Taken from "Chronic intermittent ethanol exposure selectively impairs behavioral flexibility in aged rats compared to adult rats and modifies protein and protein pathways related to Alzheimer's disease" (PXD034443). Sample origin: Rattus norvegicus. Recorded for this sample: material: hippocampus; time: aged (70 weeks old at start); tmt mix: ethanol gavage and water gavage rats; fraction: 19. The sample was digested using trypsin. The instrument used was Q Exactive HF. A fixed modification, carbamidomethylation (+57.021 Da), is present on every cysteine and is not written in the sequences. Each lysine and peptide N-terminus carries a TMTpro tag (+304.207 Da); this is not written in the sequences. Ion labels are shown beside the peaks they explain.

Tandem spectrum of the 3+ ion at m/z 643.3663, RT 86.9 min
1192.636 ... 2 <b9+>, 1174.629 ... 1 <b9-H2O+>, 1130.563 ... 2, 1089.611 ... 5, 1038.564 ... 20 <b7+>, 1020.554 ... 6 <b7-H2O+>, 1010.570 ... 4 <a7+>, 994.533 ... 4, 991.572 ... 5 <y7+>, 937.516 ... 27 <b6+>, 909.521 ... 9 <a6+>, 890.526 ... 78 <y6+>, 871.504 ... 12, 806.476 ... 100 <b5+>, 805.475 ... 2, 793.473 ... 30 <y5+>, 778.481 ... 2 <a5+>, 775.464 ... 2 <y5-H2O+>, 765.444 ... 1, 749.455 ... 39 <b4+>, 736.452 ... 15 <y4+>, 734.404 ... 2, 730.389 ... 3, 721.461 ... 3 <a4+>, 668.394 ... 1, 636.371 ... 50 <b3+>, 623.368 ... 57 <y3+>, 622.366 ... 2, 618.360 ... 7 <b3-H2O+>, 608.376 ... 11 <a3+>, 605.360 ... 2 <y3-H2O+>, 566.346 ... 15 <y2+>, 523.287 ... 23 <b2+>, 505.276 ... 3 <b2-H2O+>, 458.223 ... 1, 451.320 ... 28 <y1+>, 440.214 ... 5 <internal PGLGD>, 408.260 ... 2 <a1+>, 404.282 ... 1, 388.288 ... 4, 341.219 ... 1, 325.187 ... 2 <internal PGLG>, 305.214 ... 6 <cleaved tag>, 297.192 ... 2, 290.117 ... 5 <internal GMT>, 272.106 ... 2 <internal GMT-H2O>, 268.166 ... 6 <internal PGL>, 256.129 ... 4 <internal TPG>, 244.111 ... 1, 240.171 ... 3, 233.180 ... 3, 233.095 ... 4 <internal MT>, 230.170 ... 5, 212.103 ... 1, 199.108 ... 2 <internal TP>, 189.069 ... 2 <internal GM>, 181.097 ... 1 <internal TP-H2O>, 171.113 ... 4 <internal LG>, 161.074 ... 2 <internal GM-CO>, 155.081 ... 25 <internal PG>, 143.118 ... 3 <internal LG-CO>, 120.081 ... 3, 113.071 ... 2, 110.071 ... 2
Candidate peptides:
1. MSILGMTPGLGDK	99%
PTMs: only the fixed ones; Monoisotopic mass: 1927.0768 Da; Error: +0.1 ppm; Bonds covered: 11 of 12; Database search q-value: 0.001; From protein: Glutamate dehydrogenase 1, mitochondrial (Glud1, P10860); Order not shown by the fragments: M1-S2